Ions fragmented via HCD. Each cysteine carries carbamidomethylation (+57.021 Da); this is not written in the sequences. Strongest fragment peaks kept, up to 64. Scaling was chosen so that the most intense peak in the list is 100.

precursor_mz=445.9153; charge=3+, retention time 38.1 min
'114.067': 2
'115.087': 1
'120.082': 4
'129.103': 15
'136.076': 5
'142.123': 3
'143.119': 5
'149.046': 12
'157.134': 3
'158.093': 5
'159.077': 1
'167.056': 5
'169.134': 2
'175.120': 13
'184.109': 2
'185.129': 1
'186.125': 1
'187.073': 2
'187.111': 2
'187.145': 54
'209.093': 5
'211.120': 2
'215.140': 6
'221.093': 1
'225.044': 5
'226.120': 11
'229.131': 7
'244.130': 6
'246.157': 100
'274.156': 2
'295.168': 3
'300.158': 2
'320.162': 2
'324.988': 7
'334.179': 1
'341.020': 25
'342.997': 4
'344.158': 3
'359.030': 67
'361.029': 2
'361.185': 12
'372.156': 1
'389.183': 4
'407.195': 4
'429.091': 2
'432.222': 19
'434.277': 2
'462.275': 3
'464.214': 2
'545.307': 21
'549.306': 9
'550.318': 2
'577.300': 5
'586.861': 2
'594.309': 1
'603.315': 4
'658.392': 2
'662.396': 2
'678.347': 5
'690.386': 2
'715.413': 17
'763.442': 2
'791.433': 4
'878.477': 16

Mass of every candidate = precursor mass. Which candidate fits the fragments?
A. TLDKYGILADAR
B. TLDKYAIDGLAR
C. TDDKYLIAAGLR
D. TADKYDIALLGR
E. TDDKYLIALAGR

A.

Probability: 0.99
Assigned peaks: 175.12 is y1; 246.16 is y2; 361.19 is y3; 432.22 is y4; 545.31 is y5; 658.39 is y6; 715.41 is y7; 878.48 is y8; 215.14 is b2; 678.35 is b6; 791.43 is b7; 158.09 is y1-NH3; 229.13 is y2-NH3; 344.16 is y3-NH3; 603.32 is b5-H2O; 187.15 is a2; 763.44 is a7; 157.13 is int. LA-CO; 159.08 is int. AD-CO; 185.13 is int. LA; 187.07 is int. AD; 221.09 is int. YG; 244.13 is int. DK; 300.16 is int. LAD; 334.18 is int. YGI; 407.20 is int. DKY; 462.28 is int. KYGI; 464.21 is int. DKYG; 136.08 is Imm-Y